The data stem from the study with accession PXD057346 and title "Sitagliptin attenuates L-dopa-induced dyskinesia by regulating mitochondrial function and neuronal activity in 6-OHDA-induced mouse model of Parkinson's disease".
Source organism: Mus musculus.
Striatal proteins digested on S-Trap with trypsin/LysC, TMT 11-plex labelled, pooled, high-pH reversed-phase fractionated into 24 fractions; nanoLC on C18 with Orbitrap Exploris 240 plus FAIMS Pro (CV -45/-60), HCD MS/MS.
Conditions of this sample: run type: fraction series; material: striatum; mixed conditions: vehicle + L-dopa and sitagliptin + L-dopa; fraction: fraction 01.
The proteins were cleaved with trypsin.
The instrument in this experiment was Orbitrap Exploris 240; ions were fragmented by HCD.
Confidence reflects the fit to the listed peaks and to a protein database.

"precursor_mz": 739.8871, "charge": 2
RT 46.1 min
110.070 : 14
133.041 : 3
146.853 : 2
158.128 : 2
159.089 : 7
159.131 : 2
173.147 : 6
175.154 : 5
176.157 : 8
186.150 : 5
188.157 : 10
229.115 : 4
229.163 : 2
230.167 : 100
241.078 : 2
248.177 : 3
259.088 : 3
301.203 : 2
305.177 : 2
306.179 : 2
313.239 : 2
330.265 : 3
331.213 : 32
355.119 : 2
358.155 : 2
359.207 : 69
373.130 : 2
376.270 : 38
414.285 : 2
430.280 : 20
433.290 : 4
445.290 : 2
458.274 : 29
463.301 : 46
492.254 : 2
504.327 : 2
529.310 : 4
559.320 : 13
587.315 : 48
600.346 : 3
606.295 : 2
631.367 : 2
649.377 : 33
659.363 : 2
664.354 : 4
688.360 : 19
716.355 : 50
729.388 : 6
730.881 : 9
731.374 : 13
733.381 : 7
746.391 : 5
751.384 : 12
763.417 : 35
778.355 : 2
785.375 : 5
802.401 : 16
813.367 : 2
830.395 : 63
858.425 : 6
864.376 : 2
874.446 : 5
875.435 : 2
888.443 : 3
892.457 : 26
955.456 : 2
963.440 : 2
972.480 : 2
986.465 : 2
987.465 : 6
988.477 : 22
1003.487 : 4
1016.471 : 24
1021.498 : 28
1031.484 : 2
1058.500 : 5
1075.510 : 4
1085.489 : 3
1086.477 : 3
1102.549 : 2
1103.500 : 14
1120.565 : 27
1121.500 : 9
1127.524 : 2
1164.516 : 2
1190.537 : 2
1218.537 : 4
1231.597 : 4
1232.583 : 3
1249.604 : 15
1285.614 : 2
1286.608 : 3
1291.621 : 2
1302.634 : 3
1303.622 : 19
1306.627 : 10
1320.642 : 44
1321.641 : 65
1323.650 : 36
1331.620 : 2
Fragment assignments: imm. W 159.089, internal VE 229.115, intact tag 230.167, internal EE-H2O 241.078, internal EE 259.088, a1 331.213, internal EEN-H2O 355.119, internal VEE 358.155, b1 359.207, internal EEN 373.130, y1 376.270, a2 430.280, y2-H2O 445.290, b2 458.274, y2 463.301, a3 559.320, b3 587.315, y3-H2O 631.367, y3 649.377, a4 688.360, b4 716.355, precursor-H2O++ 730.881, precursor-NH3++ 731.374, y4-NH3 746.391, y4 763.417, a5 802.401, b5-NH3 813.367, b5 830.395, y5-H2O 874.446, y5-NH3 875.435, y5 892.457, a6 988.477, y6-H2O 1003.487, b6 1016.471, y6 1021.498, a7 1075.510, b7-H2O 1085.489, b7-NH3 1086.477, y7-H2O 1102.549, b7 1103.500, y7 1120.565
Leading candidate: [+229.1629]-EVEENWSK[+229.1629] (confident)
PTMs: a TMT 6/10/11-plex tag on the N-terminus and a TMT 6/10/11-plex tag on K8; Protein: E3 ubiquitin-protein ligase UBR4 (Ubr4, A2AN08); Residues: 913-920; Protein's organism: Mus musculus; Observed mass: 1477.760 Da; Residues whose order the peaks leave open: none